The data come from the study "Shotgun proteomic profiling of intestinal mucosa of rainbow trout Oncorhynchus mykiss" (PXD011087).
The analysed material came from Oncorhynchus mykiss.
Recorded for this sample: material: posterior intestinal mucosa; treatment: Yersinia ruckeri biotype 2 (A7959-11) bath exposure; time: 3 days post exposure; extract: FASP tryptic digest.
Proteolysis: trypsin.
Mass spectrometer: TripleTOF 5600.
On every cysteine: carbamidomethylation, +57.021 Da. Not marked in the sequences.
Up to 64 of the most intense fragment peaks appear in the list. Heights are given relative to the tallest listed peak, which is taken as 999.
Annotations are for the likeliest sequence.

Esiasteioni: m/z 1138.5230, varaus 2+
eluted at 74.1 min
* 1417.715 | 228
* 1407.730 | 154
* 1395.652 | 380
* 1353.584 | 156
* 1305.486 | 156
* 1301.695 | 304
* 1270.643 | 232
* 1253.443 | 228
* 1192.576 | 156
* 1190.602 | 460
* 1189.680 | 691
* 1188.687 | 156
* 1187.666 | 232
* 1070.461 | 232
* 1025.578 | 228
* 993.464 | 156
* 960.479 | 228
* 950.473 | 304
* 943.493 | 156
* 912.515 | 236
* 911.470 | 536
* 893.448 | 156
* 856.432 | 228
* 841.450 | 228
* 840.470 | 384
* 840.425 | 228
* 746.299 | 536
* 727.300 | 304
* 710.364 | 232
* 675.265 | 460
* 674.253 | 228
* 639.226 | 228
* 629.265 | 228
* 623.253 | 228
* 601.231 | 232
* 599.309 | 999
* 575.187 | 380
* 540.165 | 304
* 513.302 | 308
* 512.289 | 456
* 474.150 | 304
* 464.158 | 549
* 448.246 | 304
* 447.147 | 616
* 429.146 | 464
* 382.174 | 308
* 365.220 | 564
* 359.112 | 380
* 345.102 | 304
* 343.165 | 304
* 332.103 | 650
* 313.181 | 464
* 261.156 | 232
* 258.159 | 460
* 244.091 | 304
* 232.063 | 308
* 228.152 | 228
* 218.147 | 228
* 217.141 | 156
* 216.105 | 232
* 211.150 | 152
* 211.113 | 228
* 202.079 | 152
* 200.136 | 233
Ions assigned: 218.147: y2 +AK, 365.220: y3 +F, 512.289: y4 +F, 599.309: y5 +S, 840.470: y7 +LQ, 1187.666: y10 +YLA, 1301.695: y11 +N, 332.103: b3 +TDD, 575.187: b5 +DQ, 674.253: b6 +V, 710.364: y6-NH3, 727.300: b7-H2O, 345.102: internal DDN, 382.174: internal SFF
Likeliest peptide: TDDDQVADDNYLALQSFFAK
Probability: 0.99
Modified residues: none | Explained intensity: 28% | Bonds covered: 10 of 19 | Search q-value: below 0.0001 | Measured neutral mass: 2275.031 Da | Order taken from the database: T1-D3, D4-Q5, A7-D9, Y11-A13, L14-Q15, A19-K20